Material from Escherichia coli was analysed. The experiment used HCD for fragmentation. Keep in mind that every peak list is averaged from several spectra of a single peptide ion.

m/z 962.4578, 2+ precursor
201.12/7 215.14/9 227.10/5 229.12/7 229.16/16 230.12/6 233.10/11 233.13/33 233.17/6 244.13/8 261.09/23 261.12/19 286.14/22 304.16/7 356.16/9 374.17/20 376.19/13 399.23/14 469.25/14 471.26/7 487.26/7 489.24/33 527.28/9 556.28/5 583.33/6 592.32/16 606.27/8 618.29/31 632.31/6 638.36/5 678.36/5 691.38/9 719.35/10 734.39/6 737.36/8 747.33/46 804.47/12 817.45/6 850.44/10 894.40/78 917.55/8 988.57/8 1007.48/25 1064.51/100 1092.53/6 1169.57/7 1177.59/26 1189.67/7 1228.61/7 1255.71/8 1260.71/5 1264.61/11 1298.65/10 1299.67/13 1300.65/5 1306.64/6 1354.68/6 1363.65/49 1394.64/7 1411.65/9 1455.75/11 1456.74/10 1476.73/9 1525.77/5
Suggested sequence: QGDFIGELGLFEEGQER (almost certain, 99%)
Elemental formula: C84H126N22O30
Calculated mass: 1922.9010 Da
Matched intensity: 46%
Protein: DNA-binding transcriptional dual regulator CRP (crp, P0ACJ8)
Residues: 67-83
Taxon: Escherichia coli
Fragment annotation:
304.16  y2
376.19  int(DFI)
489.24  y4
618.29  b6
719.35  a7
747.33  b7
894.40  y7
1007.48  y8
1064.51  y9
1177.59  b11
1306.64  b12
1363.65  y12
1476.73  y13